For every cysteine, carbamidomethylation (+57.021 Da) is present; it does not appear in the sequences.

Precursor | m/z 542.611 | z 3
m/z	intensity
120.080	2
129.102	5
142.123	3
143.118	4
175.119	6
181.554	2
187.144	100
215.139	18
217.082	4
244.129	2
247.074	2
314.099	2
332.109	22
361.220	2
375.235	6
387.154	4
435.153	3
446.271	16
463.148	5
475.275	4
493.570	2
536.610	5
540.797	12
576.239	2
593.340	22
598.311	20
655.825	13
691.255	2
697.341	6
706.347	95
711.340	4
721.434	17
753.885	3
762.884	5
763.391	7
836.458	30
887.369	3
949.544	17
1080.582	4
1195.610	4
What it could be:
1. TLTDDMLDKFASIR	99%
Mods: none; Explained intensity: 93%; Source protein: Protein diaphanous homolog 3 (DIAPH3, Q9NSV4); Protein positions: 66-79; Species: Homo sapiens; Residues whose order the peaks leave open: S12-I13
Fragment ions: Imm-F = 120.080 | y(1) = 175.119 | a(2) = 187.144 | b(2) = 215.139 | int. TD = 217.082 | int. DK = 244.129 | int. DM = 247.074 | int. TDD-H2O = 314.099 | int. TDD = 332.109 | y(6)++ = 361.220 | y(3) = 375.235 | y(4) = 446.271 | int. TDDM = 463.148 | y(8)++ = 475.275 | prec-H2O+++ = 536.610 | y(9)++ = 540.797 | y(5) = 593.340 | y(10)++ = 598.311 | y(11)++ = 655.825 | y(12)-H2O++ = 697.341 | y(12)++ = 706.347 | y(6) = 721.434 | y(13)-H2O++ = 753.885 | y(13)++ = 762.884 | y(13)++ M+1 = 763.391 | y(7) = 836.458 | y(8) = 949.544 | y(9) = 1080.582 | y(10) = 1195.610

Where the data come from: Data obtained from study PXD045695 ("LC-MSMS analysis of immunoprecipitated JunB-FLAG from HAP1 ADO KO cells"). The biological source of the sample is Homo sapiens. Digested with trypsin. Precursors were fragmented using HCD; instrument: Orbitrap Eclipse.